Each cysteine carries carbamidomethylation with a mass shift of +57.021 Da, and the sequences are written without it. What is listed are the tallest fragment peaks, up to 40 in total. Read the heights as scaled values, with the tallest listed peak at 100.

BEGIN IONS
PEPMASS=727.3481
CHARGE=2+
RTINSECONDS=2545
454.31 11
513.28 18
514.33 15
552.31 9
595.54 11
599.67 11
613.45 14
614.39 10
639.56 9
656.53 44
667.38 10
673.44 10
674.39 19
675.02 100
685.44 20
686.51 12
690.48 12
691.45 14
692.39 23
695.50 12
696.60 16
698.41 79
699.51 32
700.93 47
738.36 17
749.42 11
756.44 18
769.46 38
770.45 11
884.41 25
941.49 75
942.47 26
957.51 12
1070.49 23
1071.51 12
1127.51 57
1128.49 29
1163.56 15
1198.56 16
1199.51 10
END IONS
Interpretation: AALAGEGDAPFYSGK (near certain, 99%)
Calculated monoisotopic mass: 1452.6885 Da; Precursor error: -4.7 ppm; Share of listed intensity explained: 62%; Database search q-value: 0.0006; Protein match: 3-methylmercaptopropionyl-CoA dehydrogenase (PP_0370, Q88QW4); Neutral mass: 1452.682 Da; Order not fixed by the main ion series: P10-F11, S13-K15
Labelled peaks:
- y4, 454.31
- b6, 513.28
- b7-H2O, 552.31
- y13++, 656.53
- b8-H2O, 667.38
- b8, 685.44
- y6, 698.41
- y6 isotope, 699.51
- b9-H2O, 738.36
- b9, 756.44
- y7, 769.46
- y7 isotope, 770.45
- y8, 884.41
- y9, 941.49
- y9 isotope, 942.47
- y10, 1070.49
- y10 isotope, 1071.51
- y11, 1127.51
- y11 isotope, 1128.49
- b12, 1163.56
- y12, 1198.56
- y12 isotope, 1199.51

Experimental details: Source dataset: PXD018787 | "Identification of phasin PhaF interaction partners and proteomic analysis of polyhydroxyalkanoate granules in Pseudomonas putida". Organism(s): Pseudomonas putida KT2440. Sample conditions: strain: KT2440; material: PHA granules; medium: M63 nitrogen-limited minimal medium with 15 mM sodium octanoate; time: 24 hours; extract: sucrose gradient granule isolation. The digestion used trypsin. How were the spectra acquired? On LTQ Orbitrap Velos, using CID. Fragments were measured at unit resolution, so match them within 0.5 m/z.